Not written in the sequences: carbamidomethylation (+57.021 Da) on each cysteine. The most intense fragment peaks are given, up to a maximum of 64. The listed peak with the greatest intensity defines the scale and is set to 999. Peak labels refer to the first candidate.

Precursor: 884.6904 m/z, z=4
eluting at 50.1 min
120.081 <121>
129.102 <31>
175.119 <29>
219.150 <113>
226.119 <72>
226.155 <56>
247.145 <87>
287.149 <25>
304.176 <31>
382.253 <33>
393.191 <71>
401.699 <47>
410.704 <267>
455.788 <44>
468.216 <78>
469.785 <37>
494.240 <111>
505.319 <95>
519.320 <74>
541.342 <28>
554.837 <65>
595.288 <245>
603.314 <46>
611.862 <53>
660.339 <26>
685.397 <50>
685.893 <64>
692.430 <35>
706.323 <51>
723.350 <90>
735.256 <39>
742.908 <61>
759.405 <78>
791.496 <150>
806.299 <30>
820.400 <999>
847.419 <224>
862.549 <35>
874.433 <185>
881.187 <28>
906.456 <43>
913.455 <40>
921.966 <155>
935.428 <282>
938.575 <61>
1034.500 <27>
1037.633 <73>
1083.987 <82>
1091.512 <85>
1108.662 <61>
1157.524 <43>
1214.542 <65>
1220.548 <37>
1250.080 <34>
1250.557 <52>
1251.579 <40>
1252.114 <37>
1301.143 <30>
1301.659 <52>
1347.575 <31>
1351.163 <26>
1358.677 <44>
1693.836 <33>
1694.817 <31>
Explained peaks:
m/z 175.12: y1 +R
m/z 393.19: y3 +SM
m/z 494.24: y4 +T
m/z 595.29: y5 +T
m/z 723.35: y6 +Q
m/z 820.40: y7 +P
m/z 410.70: y7^2+
m/z 935.43: y8 +D
m/z 468.22: y8^2+
m/z 1034.50: y9 +V
m/z 1091.51: y10 +G
m/z 1220.55: y11 +E
m/z 1693.84: y15
m/z 847.42: y15^2+
m/z 1083.99: y19^2+
m/z 1157.52: y20^2+ +F
m/z 1214.54: y21^2+ +N
m/z 1250.08: y22^2+ +A
m/z 1694.82: y29^2+
m/z 304.18: b2 +FR
m/z 692.43: b5 +KFL
m/z 791.50: b6 +V
m/z 938.58: b7 +F
m/z 469.79: b7^2+
m/z 1037.63: b8 +V
m/z 519.32: b8^2+
m/z 1108.66: b9 +A
m/z 554.84: b9^2+
m/z 611.86: b10^2+ +N
m/z 685.40: b11^2+ +F
m/z 742.91: b12^2+ +D
m/z 921.97: b15^2+ +END
m/z 1301.14: b22^2+
m/z 1358.68: b23^2+ +D
m/z 706.32: y6-NH3
m/z 401.70: y7-H2O^2+
m/z 287.15: b2-NH3
m/z 913.46: b15-NH3^2+
m/z 219.15: internal VF-CO
m/z 226.12: internal PQ
m/z 226.16: internal PK
m/z 247.15: internal VF
m/z 603.31: internal PKTFE
m/z 660.34: internal PKTFEG
m/z 120.08: Imm-F
m/z 685.89: b11^2+ 13C
Peptide candidates:
  FRKFLVFVANFDENDPKTFEGVDPQTTSMR (confidence 99%)
Modified residues: none; Molecular formula: C160H239N41O48S; Calculated mass: 3534.7242 Da; Share of listed intensity explained: 83%; Protein match: Rab GDP dissociation inhibitor alpha (GDI1, P31150); Order not fixed by the main ion series: K3-L5, E13-D15, P16-F19, S28-M29

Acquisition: Organism: Homo sapiens. Peptides were produced with trypsin as the protease. Ion dissociation was performed by HCD.